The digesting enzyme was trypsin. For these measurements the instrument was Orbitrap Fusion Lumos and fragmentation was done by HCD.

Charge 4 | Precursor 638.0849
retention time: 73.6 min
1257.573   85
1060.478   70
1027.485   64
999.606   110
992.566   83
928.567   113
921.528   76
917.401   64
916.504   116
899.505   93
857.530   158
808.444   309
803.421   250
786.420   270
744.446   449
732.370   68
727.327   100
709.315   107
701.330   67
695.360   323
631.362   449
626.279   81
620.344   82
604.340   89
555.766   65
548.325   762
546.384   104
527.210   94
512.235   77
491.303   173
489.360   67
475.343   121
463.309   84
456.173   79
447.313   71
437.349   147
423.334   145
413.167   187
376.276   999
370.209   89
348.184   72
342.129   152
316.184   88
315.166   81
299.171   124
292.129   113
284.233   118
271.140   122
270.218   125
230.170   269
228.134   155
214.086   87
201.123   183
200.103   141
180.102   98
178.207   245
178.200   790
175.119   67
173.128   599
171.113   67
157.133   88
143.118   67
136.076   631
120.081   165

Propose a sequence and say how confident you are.
SINPDEAVAYGAAVQAAILM[Oxidation]GDK[TMT6plex] (secure)

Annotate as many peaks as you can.
376.28 y1 | 491.30 y2 | 548.33 y3 | 695.36 y4 | 348.18 y4(2+) | 808.44 y5 | 921.53 y6 | 992.57 y7 | 201.12 b2 | 315.17 b3 | 727.33 b7 | 631.36 y4-CH4SO | 316.18 y4-CH4SO(2+) | 744.45 y5-CH4SO | 857.53 y6-CH4SO | 928.57 y7-CH4SO | 999.61 y8-CH4SO | 709.32 b7-H2O | 173.13 a2 | 200.10 internal GAA | 271.14 internal QAA | 292.13 internal AYG | 299.17 internal AVQ | 342.13 internal PDE | 370.21 internal AAVQ | 413.17 internal PDEA | 456.17 internal NPDE | 512.24 internal PDEAV | 136.08 imm(Y) | 230.17 intact tag

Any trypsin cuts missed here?
None were missed.

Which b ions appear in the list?
b2, b3 and b7.

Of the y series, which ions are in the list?
y1, y2, y3, y4, y5, y6 and y7.